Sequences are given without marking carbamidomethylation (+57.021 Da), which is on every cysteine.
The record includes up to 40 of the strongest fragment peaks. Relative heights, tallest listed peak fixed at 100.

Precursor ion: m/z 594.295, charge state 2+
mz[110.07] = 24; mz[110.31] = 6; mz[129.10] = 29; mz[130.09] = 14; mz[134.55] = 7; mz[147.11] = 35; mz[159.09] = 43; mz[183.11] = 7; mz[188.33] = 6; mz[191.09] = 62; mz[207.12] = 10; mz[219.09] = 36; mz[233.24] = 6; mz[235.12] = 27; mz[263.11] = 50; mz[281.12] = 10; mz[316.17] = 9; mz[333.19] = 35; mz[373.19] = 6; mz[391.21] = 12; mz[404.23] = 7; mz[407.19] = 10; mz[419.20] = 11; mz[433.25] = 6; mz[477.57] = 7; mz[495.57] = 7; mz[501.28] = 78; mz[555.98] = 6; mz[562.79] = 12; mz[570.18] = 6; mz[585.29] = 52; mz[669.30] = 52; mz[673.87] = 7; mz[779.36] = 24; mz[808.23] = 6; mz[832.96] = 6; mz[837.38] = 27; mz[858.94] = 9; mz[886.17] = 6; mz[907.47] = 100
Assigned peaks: 147.11 is y1 | 333.19 is y2 | 404.23 is y3 | 501.28 is y4 | 779.36 is y6 | 907.47 is y7 | 281.12 is b2 | 129.10 is y1-H2O | 130.09 is y1-NH3 | 316.17 is y2-NH3 | 263.11 is b2-H2O | 391.21 is b3-H2O | 669.30 is b5-H2O | 837.38 is b7-H2O | 419.20 is b7-H2O++ | 585.29 is precursor-H2O++ | 407.19 is int KYD | 110.07 is immonium H | 159.09 is immonium W
Sequence: (+42.01)-THKYDPAWK
Estimated probability: 99%
Calculated mass: 1186.5771 Da | Bonds covered: 6 of 8 | Protein: Gastricsin (PGC, P20142) | Residues: 45-53 | Species: Homo sapiens | Measured neutral mass: 1186.575 Da

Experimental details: Sample organism: Homo sapiens. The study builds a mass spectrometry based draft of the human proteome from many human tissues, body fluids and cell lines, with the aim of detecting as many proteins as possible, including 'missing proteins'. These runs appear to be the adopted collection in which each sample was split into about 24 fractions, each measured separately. Cleavage enzyme: trypsin. Method used for fragmentation: HCD.